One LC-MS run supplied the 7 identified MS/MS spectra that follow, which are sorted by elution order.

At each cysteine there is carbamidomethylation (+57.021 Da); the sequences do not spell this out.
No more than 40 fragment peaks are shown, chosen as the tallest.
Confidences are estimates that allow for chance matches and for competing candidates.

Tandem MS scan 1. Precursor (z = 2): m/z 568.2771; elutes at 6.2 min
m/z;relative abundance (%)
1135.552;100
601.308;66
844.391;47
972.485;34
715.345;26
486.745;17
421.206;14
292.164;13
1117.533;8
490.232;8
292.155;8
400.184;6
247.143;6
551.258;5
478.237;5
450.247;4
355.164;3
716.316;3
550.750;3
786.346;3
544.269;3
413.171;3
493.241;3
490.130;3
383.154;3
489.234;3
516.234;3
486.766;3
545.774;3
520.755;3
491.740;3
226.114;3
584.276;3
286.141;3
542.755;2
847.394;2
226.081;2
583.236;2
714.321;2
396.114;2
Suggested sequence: YKENPNGSAR [fairly confident]
Intensity explained: 76%
Protein: Phosphoribosylformylglycinamidine synthase subunit PurQ (purQ, Q9A5F3)
Precursor neutral mass: 1134.540 Da
Ion assignments: 601.31 is y6, 715.35 is y7, 844.39 is y8, 972.49 is y9, 486.75 is y9++, 292.16 is b2, 421.21 is b3, 584.28 is y6-NH3, 478.24 is y9-NH3++, 786.35 is b7-NH3, 1135.55 is p

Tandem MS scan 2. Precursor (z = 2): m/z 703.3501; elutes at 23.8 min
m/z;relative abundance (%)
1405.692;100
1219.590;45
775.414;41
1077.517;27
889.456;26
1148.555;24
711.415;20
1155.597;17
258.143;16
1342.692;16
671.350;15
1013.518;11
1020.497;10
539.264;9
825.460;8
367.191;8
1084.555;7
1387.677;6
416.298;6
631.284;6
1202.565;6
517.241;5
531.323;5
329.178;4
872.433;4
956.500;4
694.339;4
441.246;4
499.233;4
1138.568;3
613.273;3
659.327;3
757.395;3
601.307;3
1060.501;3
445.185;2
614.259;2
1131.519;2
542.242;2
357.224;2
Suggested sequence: SVAAGMNPM(+15.99)DLKR [confident]
Intensity explained: 90%
Protein: Chaperonin GroEL (groEL, B8H163)
Precursor neutral mass: 1404.686 Da
Ion assignments: 416.30 is y3, 531.32 is y4, 775.41 is y6, 889.46 is y7, 1020.50 is y8, 1077.52 is y9, 539.26 is y9++, 1148.56 is y10, 1219.59 is y11, 258.14 is b3, 329.18 is b4, 517.24 is b6, 631.28 is b7, 711.42 is y6-CH4SO, 757.40 is y6-H2O, 825.46 is y7-CH4SO, 872.43 is y7-NH3, 956.50 is y8-CH4SO, 1013.52 is y9-CH4SO, 1060.50 is y9-NH3, 1084.56 is y10-CH4SO, 1131.52 is y10-NH3, 1155.60 is y11-CH4SO, 1202.57 is y11-NH3, 499.23 is b6-H2O, 613.27 is b7-H2O, 614.26 is b7-NH3, 671.35 is p-CH4SO++, 694.34 is p-H2O++, 1405.69 is p

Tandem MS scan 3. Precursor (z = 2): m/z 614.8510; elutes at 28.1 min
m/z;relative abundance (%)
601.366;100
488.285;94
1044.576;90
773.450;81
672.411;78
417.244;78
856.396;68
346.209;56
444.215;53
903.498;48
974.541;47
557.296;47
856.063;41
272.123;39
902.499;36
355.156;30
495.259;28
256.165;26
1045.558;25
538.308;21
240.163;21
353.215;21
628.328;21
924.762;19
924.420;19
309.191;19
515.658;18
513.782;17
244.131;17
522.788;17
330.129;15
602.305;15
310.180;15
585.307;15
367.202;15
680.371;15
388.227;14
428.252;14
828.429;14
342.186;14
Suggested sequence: AIAAETALAAQAK [confident]
Intensity explained: 56%
Protein: Vanillate demethylase oxygenase subunit A vanA (vanA, A0A0H3CAL1)
Precursor neutral mass: 1227.687 Da
Ion assignments: 346.21 is y3, 417.24 is y4, 488.29 is y5, 601.37 is y6, 672.41 is y7, 773.45 is y8, 902.50 is y9, 1044.58 is y11, 522.79 is y11++, 256.17 is b3, 557.30 is b6, 628.33 is b7, 513.78 is y11-H2O++, 309.19 is b4-H2O, 272.12 is internal AAE

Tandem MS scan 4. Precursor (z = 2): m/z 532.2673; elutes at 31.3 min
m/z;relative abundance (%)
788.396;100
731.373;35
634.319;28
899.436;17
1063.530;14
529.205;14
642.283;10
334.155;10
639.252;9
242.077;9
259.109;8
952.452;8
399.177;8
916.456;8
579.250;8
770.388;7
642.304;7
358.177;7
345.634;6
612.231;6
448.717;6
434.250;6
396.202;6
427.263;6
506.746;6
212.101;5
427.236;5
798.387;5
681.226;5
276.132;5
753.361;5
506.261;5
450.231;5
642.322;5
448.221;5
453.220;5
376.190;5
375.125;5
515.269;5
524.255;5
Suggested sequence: FQGPGADMLK [confident]
Intensity explained: 48%
Protein: Carboxypeptidase S (CCNA_00773, A0A0H3C6J6)
Precursor neutral mass: 1062.520 Da
Ion assignments: 506.26 is y4, 634.32 is y6, 731.37 is y7, 788.40 is y8, 916.46 is y9, 276.13 is b2, 770.39 is y8-H2O, 259.11 is b2-NH3, 212.10 is internal GPG

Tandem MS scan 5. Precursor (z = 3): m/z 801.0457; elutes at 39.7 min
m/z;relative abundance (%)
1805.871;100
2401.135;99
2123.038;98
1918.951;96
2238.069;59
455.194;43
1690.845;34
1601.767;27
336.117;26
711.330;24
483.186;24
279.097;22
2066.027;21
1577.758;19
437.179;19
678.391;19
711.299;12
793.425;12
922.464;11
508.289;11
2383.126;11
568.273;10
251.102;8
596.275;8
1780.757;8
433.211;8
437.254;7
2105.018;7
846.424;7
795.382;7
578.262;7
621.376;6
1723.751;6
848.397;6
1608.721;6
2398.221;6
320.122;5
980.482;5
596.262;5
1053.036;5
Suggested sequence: YDGFIDLRPTGDEEDGLAVYR [confident]
Intensity explained: 90%
Protein: TonB-dependent receptor (CCNA_00214, A0A0H3C421)
Precursor neutral mass: 2400.115 Da
Ion assignments: 437.25 is y3, 508.29 is y4, 621.38 is y5, 678.39 is y6, 793.43 is y7, 922.46 is y8, 711.33 is y13++, 1577.76 is y14, 1690.85 is y15, 1805.87 is y16, 1918.95 is y17, 2066.03 is y18, 2123.04 is y19, 2238.07 is y20, 279.10 is b2, 336.12 is b3, 483.19 is b4, 596.28 is b5, 711.30 is b6, 980.48 is b8, 1608.72 is b14, 1723.75 is b15, 1780.76 is b16, 2105.02 is y19-H2O, 1053.04 is y19-H2O++, 578.26 is b5-H2O, 251.10 is a2, 455.19 is a4, 795.38 is p-NH3+++, 2401.14 is p, 320.12 is internal DGF, 433.21 is internal DGFI

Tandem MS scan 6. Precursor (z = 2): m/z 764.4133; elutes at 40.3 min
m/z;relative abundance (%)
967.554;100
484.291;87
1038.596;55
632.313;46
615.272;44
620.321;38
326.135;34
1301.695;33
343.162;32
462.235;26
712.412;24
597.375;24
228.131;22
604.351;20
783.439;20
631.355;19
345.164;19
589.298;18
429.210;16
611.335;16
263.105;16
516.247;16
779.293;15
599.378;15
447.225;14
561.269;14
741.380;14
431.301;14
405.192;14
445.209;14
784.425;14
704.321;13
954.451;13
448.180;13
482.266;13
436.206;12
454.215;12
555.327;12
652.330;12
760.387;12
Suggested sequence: NLDFAAIADIHSIK [confident]
Intensity explained: 55%
Protein: Bifunctional glutamine synthetase adenylyltransferase/adenylyl-removing enzyme (glnE, Q9A4S7)
Precursor neutral mass: 1526.812 Da
Ion assignments: 484.29 is y4, 597.38 is y5, 712.41 is y6, 783.44 is y7, 967.55 is y9, 1038.60 is y10, 228.13 is b2, 343.16 is b3, 561.27 is b5, 632.31 is b6, 326.14 is b3-NH3, 615.27 is b6-NH3, 263.11 is internal DF, 447.23 is internal LDFA

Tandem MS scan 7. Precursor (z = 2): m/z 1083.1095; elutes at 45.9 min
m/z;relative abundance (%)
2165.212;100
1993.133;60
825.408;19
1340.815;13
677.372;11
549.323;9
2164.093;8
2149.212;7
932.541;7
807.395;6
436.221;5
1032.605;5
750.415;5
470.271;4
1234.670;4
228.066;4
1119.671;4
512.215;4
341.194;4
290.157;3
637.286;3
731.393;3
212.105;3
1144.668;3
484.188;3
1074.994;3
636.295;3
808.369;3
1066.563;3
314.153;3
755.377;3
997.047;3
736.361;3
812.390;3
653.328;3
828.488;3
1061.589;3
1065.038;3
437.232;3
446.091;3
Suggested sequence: TAPLEQNAPVLVALAQIFNR [fairly confident]
Intensity explained: 71%
Protein: Glucose-6-phosphate isomerase (pgi, B8GY92)
Precursor neutral mass: 2164.204 Da
Ion assignments: 549.32 is y4, 677.37 is y5, 932.54 is y8, 1144.67 is y10, 1340.82 is y12, 1993.13 is y18, 997.05 is y18++, 825.41 is b8, 731.39 is y6-NH3, 736.36 is b7-H2O, 807.40 is b8-H2O, 808.37 is b8-NH3, 2165.21 is p, 653.33 is internal PLEQNA

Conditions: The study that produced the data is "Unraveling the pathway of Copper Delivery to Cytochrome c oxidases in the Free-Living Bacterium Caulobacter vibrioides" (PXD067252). The sample under study is from Caulobacter vibrioides NA1000. The sample: strain: NA1000; material: whole cells. Peptides were generated by digestion with trypsin. MS/MS acquired on timsTOF Pro.